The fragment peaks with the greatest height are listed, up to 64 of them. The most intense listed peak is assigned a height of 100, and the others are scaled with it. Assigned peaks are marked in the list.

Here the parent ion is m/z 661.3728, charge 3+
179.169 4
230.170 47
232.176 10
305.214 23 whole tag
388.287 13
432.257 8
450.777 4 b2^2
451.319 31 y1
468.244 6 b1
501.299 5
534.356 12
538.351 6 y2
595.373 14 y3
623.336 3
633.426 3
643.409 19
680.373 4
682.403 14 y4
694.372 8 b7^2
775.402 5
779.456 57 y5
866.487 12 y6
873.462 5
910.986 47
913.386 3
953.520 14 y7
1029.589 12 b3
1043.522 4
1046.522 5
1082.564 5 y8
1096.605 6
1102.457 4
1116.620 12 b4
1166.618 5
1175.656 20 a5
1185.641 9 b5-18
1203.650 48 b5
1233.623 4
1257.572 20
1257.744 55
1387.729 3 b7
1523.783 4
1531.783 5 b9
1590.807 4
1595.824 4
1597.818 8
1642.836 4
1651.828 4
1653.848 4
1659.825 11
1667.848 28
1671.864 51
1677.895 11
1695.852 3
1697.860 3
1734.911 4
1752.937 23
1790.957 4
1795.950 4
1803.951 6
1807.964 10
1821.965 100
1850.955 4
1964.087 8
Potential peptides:
  [+304.2071]-M[+31.9898]K[+304.2071]ESSPSGSK[+304.2071] (0.90)
Modified residues: a TMTpro tag on the N-terminus, dioxidation on M1, a TMTpro tag on K2 and a TMTpro tag on K10; Molecular formula: C65[13C]21H147N15[15N]6O28S; Mass error: -0.3 ppm; Share of listed intensity explained: 34%; Bonds covered: 9 of 9; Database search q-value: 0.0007; From protein: MICOS complex subunit Mic19 (Chchd3, Q9CRB9); Location: 36-45; Organism: Mus musculus; Order not fixed by the main ion series: none

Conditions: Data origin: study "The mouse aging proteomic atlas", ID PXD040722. The sample was prepared from Mus musculus. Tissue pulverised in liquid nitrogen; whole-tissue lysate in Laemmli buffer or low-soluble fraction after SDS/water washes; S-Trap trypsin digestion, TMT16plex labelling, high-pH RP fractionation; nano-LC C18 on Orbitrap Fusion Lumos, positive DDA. Sample conditions: strain: C57BL/6J; genotype: wild type; mixed in run: ages 6, 15, 24 and 30 months. Peptides were generated by digestion with trypsin. Mass spectrometer: Orbitrap Fusion Lumos.